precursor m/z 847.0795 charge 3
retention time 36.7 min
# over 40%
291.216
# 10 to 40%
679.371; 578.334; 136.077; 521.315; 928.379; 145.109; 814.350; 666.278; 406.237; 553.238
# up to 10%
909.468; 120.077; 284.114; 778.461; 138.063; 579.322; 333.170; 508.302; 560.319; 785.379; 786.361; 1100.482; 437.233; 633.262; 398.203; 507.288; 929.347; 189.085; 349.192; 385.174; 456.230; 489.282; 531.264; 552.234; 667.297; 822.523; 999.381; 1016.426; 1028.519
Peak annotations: {"291.216": "y1", "406.237": "y2", "507.288": "y3", "578.334": "y4", "679.371": "y5", "909.468": "y7", "552.234": "b3", "666.278": "b4", "928.379": "b6", "489.282": "y3-H2O", "560.319": "y4-H2O", "189.085": "internal ST", "136.077": "imm Y", "145.109": "tag ion"}
First choice: [iTRAQ4plex]-YEDNFDSTSNLTVMVTATDK[iTRAQ4plex]
Match probability: 90%
Intensity explained: 56%; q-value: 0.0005; From protein: 23 kDa subunit of oxygen evolving system of photosystem II (COLO4_29888, A0A1R3HCQ1); Location: 109-128; Organism: Corchorus olitorius; Observed mass: 2538.217 Da; Order not fixed by the main ion series: Y1-D3, F5-D6, S7-V13, M14-V15

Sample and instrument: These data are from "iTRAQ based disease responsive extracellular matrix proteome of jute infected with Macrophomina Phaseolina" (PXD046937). The sample was taken from Corchorus olitorius. Proteins were digested with trypsin. Data were collected on TripleTOF 6600.